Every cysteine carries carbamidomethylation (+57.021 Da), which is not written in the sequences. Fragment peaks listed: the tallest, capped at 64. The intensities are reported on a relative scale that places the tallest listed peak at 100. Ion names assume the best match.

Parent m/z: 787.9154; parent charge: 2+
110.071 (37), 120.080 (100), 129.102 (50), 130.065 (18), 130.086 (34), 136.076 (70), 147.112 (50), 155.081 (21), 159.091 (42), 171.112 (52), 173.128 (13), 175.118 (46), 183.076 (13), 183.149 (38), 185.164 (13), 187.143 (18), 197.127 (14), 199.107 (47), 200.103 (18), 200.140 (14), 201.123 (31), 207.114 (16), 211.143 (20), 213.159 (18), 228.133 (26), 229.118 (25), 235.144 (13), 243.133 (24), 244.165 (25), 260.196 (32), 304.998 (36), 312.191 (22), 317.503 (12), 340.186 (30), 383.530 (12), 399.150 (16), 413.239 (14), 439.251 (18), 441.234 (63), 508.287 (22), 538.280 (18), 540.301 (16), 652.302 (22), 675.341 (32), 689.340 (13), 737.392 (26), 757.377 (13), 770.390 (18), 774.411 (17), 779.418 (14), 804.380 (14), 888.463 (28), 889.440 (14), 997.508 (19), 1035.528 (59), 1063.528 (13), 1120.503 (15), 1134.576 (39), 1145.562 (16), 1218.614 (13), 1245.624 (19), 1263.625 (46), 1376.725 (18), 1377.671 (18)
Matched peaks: no ion series assigned
Shortlist: unknown
Precursor neutral mass: 1573.816 Da

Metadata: Proteins were proteolysed with trypsin. Instrument and fragmentation method: Q Exactive HF-X, HCD.